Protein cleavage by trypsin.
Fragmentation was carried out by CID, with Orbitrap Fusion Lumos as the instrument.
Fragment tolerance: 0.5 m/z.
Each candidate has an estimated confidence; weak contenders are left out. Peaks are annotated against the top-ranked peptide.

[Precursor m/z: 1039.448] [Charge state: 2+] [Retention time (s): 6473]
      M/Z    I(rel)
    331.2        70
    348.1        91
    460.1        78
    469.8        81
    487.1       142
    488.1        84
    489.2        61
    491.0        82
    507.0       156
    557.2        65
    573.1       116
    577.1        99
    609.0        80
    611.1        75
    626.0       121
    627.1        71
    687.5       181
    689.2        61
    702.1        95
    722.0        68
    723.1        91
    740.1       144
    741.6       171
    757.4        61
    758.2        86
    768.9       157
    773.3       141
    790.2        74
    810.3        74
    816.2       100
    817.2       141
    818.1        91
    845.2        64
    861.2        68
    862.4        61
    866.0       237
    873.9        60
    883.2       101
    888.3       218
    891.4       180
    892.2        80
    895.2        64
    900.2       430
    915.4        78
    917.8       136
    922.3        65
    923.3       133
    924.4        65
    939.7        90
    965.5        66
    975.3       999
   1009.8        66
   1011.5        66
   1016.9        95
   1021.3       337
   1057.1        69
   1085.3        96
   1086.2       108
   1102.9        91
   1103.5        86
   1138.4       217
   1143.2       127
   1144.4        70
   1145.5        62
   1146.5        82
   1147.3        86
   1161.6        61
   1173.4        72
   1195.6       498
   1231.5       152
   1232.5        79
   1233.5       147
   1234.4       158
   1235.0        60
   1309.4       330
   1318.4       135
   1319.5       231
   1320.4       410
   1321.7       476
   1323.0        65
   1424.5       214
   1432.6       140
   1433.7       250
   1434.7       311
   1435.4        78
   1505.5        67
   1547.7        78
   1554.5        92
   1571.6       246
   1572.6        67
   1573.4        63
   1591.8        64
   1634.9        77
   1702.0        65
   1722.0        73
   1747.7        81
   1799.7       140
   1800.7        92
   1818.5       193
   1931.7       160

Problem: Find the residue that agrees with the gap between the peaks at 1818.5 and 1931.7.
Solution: Between the peaks lies a gap of 113.2, matching leucine or isoleucine (L/I), for which the residue mass is 113.1.

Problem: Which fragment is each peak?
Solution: 331.2 -> y3 | 460.1 -> y4 | 573.1 -> y5 | 702.1 -> y6 | 773.3 -> y7 | 888.3 -> y8 | 975.3 -> y9 | 1138.4 -> y10 | 1195.6 -> y11 | 1309.4 -> y12 | 1424.5 -> y13 | 1571.6 -> y14 | 1799.7 -> y15 | 900.2 -> y15(2+) | 507.0 -> b3 | 883.2 -> b6 | 1505.5 -> b12 | 1818.5 -> b15 | 1931.7 -> b16 | 866.0 -> b6-NH3 | 922.3 -> b7-H2O | 923.3 -> b7-NH3 | 1085.3 -> b8-H2O | 1086.2 -> b8-NH3 | 924.4 -> b7-NH3 iso1 | 1572.6 -> y14 iso1 | 1800.7 -> y15 iso1

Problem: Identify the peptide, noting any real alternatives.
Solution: FMC[Nethylmaleimide]FDNGYSDAELEAIK, 0.99